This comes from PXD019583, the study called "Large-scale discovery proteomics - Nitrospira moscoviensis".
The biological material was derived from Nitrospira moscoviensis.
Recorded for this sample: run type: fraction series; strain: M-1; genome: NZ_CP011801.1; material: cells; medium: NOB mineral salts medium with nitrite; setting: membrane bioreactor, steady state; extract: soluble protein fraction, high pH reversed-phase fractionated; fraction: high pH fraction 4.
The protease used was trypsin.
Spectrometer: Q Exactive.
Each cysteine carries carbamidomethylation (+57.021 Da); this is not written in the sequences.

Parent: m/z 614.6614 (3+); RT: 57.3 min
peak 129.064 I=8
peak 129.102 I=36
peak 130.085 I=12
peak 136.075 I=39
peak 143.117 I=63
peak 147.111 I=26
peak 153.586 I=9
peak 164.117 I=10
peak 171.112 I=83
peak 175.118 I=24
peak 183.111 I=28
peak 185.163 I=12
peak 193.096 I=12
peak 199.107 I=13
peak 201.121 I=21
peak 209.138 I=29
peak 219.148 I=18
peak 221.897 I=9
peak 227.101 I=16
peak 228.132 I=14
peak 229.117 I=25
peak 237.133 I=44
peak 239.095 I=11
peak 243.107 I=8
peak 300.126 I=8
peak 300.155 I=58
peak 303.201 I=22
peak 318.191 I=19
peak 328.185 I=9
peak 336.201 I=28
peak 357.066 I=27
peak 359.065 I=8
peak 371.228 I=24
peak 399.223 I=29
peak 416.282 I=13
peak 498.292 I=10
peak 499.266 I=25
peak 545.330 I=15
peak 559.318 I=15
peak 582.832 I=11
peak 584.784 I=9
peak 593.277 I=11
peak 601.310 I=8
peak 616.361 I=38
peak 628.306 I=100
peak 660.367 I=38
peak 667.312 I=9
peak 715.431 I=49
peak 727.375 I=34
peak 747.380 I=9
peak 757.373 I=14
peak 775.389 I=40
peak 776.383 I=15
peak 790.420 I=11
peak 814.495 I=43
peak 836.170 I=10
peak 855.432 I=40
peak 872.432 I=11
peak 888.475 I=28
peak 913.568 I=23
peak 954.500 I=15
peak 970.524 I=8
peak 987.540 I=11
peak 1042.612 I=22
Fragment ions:
129.102	y1-18
130.085	y1-17
136.075	immonium Y
147.111	y1
209.138	a2
237.133	b2
318.191	b3-18
328.185	int. VLD
336.201	b3
371.228	y3-17
499.266	b4
559.318	y5
628.306	b5
660.367	y6
727.375	b6
757.373	y7-18
775.389	y7
855.432	b7
888.475	y8
954.500	b8
970.524	y9-17
987.540	y9
Best match: HVVYEVQVLDTGNQLK [99%]
Modifications: none
Bonds covered: 11 of 15
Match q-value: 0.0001
Protein match: PepSY domain-containing protein (NITMOv2_2572, A0A0K2GDF8)
Position in protein: 64-79
Precursor neutral mass: 1840.962 Da
Residues the ladder does not order: H1-V2, G12-L15